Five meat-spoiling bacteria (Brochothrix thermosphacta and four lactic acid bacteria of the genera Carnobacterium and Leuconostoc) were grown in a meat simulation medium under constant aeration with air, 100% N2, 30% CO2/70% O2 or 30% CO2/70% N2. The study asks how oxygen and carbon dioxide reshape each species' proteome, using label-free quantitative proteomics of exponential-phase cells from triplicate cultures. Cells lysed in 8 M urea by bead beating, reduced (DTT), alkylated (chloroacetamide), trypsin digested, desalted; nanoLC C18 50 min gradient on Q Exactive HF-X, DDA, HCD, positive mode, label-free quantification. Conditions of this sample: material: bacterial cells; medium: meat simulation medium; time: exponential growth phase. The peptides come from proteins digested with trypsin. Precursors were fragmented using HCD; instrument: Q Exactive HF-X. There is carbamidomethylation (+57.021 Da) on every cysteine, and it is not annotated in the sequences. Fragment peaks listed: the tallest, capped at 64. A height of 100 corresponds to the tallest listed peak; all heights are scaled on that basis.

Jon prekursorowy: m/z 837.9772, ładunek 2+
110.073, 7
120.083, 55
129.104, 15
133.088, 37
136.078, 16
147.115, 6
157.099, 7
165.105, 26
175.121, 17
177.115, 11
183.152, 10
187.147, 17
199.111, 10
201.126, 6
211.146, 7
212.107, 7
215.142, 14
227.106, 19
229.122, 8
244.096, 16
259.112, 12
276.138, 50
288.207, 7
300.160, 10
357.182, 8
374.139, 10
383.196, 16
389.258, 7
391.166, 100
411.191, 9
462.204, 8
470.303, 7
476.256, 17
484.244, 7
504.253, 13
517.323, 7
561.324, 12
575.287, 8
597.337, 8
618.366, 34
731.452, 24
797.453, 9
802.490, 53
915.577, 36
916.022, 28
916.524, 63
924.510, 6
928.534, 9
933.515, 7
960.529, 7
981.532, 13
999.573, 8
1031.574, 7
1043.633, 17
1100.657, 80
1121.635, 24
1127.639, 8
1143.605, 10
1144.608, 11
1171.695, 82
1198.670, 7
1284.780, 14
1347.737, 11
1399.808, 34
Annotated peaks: {"b(3)": 391.166, "y(11)": 1171.695, "y(10)": 1100.657, "Imm-F": 120.083, "y(7)": 802.490, "b(2)": 276.138, "y(8)": 915.577, "y(5)": 618.366, "y(13)": 1399.808, "y(6)": 731.452, "a(4)": 476.256, "y(1)": 175.121, "internal-IT-28": 187.147, "y(9)": 1043.633, "internal-QD": 244.096, "y(12)": 1284.780, "internal-IT": 215.142, "b(4)": 504.253, "b(2)-17": 259.112, "internal-DIA": 300.160, "b(3)-17": 374.139, "internal-DI": 229.122, "b(5)": 575.287, "internal-QDI": 357.182, "y(2)": 288.207, "y(3)": 389.258, "internal-DI-28": 201.126}
Candidate peptides:
1) FQDIAGQLAITQTLR	almost certain, 99%
PTMs: none
Bond coverage: 12 of 14
Precursor neutral mass: 1673.940 Da